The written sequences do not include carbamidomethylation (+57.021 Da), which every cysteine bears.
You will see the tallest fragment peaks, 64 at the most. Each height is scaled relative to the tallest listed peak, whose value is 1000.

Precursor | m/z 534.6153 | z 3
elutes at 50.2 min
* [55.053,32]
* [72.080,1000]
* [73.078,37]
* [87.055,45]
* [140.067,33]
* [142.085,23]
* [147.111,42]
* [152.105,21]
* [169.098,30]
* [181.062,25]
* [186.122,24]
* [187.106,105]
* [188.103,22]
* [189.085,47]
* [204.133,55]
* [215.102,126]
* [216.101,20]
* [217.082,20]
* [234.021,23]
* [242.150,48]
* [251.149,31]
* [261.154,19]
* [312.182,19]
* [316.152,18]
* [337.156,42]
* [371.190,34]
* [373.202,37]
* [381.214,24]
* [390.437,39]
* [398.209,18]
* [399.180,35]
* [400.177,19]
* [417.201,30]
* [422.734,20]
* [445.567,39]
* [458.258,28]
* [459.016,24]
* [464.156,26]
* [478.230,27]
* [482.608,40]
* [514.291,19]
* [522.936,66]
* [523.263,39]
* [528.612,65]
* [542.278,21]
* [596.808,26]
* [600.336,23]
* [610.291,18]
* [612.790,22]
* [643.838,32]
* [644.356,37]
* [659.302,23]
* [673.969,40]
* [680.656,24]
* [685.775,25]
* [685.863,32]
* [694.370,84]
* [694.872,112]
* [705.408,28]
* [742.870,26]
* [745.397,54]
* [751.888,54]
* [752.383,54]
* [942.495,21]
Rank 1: VDTSLQNVQYHLGK
Estimated confidence: near certain
Could also be: none close
Modifications: none | Calculated mass: 1600.8209 Da | Mass error: +2.0 ppm | Explained intensity: 65% | Source protein: ArsR family regulatory protein (arsR, I3R510) | Neutral mass: 1600.824 Da
Assigned peaks: 72.080 [imm(V)], 87.055 [imm(N)], 147.111 [y1], 186.122 [y2-H2O], 187.106 [a2], 189.085 [internal TS], 204.133 [y2], 215.102 [b2], 217.082 [internal DT], 242.150 [internal LQ], 251.149 [internal HL], 316.152 [b3], 373.202 [y6++], 422.734 [y7++], 528.612 [p-H2O+++], 600.336 [y10++], 643.838 [y11++], 685.863 [y12-NH3++], 694.370 [y12++], 694.872 [y12++ isotope], 742.870 [y13-H2O++], 745.397 [y6], 751.888 [y13++], 752.383 [y13++ isotope]

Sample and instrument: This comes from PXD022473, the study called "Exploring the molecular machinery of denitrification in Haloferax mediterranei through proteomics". The sample comes from Haloferax mediterranei ATCC 33500. The sample: strain: R-4 (ATCC 33500); material: membrane fraction (detergent micelles); genotype: wild type; treatment: anaerobic with 50 mM nitrate (denitrifying); time: 6 days anaerobic incubation; medium: 20% salt water with 0.5% yeast extract; extract: Triton X-100 solubilised membrane proteins; method: reversed-phase peptide LC, positive ESI QTOF, Auto MS/MS. Protein digestion was performed with trypsin. The method of fragmentation was CID.